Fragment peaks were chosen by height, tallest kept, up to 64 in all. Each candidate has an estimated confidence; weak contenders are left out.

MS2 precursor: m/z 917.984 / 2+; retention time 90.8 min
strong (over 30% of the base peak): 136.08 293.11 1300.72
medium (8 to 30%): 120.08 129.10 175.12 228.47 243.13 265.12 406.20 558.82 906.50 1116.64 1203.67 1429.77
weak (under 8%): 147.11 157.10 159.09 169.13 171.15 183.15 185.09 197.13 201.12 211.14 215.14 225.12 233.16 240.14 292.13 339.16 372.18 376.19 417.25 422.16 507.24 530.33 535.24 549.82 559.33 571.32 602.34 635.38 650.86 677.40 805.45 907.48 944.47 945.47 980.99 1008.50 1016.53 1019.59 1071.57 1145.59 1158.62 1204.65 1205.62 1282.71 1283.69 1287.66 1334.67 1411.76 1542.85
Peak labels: 175.12 -> y1, 417.25 -> y3, 530.33 -> y4, 677.40 -> y5, 805.45 -> y6, 906.50 -> y7, 1019.59 -> y8, 1116.64 -> y9, 558.82 -> y9++, 1203.67 -> y10, 602.34 -> y10++, 1300.72 -> y11, 650.86 -> y11++, 1429.77 -> y12, 1542.85 -> y13, 293.11 -> b2, 406.20 -> b3, 535.24 -> b4, 549.82 -> y9-H2O++, 1282.71 -> y11-H2O, 1283.69 -> y11-NH3, 1411.76 -> y12-H2O, 265.12 -> a2, 507.24 -> a4, 157.10 -> int(PS-CO), 183.15 -> int(PL-CO), 185.09 -> int(PS), 197.13 -> int(LT-H2O), 211.14 -> int(PL), 215.14 -> int(LT), 225.12 -> int(EL-H2O), 243.13 -> int(EL), 372.18 -> int(ELE), 120.08 -> Imm-F, 136.08 -> Imm-Y
Likeliest peptide: YELEPSPLTQFILER
Assignment confidence: confident, 99%
Formula: C85H131N19O26
Explained intensity: 77%
Backbone bonds with an ion: 12 of 14
Source protein: Integrator complex subunit 6 (INTS6, Q9UL03)
Protein positions: 327-341
Protein's organism: Homo sapiens
Order not shown by the fragments: Y1-E2, L13-E14

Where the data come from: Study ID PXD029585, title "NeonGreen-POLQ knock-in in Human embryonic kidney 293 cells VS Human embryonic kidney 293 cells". Material from Homo sapiens was analysed. Enzymatic digestion was performed using trypsin. The mass spectrometer used was Orbitrap Exploris 480, with HCD as the fragmentation method.